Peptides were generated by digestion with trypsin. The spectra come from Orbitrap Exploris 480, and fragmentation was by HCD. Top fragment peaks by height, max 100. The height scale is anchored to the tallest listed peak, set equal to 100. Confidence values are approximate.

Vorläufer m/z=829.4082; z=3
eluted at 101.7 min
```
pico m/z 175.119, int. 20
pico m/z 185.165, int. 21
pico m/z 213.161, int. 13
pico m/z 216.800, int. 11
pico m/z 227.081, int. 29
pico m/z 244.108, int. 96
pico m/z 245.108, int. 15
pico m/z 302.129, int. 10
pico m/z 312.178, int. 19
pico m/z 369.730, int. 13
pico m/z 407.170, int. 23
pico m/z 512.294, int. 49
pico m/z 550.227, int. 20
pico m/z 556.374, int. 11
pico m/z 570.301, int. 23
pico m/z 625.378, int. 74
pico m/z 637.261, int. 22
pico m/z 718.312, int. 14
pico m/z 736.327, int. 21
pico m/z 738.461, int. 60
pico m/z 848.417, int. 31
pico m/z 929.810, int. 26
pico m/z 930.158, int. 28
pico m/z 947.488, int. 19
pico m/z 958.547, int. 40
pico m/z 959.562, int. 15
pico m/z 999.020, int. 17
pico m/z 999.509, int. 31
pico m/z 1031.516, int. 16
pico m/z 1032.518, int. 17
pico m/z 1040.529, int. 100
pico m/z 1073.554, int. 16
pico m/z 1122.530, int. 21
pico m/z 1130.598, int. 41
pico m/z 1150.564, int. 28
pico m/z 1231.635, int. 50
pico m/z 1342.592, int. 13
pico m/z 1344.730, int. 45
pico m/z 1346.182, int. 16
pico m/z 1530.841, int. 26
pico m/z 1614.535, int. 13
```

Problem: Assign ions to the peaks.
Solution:
175.119 → y1
185.165 → internal VL-CO
213.161 → internal VL
244.108 → b2
312.178 → y2
369.730 → y6(2+)
407.170 → b3
512.294 → y4
550.227 → internal PGEEH
625.378 → y5
637.261 → internal PGEEHS
738.461 → y6
958.547 → y8
1031.516 → y19-H2O(2+)
1040.529 → y19(2+)
1130.598 → y10
1150.564 → y21(2+)
1231.635 → y11
1344.730 → y12
1530.841 → y14

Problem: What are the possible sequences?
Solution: WGYPGEEHSVLTGDGYILSIHR 0.99

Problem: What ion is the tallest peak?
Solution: What appears at m/z 1040.529 is y19(2+), namely the last 19 residues (PGEEHSVLTGDGYILSIHR), charge 2+.